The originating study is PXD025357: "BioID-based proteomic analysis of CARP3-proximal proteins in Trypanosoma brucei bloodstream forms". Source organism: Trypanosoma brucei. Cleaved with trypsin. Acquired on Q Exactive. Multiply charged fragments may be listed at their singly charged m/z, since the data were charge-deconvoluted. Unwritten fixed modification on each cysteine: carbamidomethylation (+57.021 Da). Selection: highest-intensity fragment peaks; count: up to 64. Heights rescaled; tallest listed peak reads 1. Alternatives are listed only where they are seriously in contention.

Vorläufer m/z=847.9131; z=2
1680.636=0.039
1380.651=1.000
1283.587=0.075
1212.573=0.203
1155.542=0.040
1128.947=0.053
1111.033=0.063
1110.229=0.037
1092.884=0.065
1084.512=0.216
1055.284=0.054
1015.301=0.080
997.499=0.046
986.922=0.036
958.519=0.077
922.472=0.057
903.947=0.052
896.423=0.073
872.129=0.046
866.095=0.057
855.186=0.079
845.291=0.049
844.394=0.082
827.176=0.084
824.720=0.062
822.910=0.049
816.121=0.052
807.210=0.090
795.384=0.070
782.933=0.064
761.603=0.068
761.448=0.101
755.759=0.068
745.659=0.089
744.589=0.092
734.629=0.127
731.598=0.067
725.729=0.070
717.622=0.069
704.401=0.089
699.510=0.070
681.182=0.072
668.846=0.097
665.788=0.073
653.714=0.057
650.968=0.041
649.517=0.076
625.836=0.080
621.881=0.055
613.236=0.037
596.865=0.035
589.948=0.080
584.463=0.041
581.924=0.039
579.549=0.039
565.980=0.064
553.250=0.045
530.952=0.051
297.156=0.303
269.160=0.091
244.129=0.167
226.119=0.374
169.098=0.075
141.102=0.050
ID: AATAPAGASTTSSTSSAQK
Est. probability: 99%
Mass error: -0.1 ppm; Intensity explained: 45%; Bond coverage: 9 of 18; Protein match: ATP synthase subunit alpha, mitochondrial (Tb427.07.7420, Q9GS23); Residues: 25-43; Taxon: Trypanosoma brucei; Neutral mass: 1693.812 Da; Termini: one end was not made by the enzyme
Assignments: 141.102 -> internal AP-CO, 169.098 -> internal AP, 226.119 -> b3-H2O, 244.129 -> b3, 297.156 -> b4-H2O, 795.384 -> y8, 896.423 -> y9, 997.499 -> y10, 1084.512 -> y11, 1155.542 -> y12, 1212.573 -> y13, 1283.587 -> y14, 1380.651 -> y15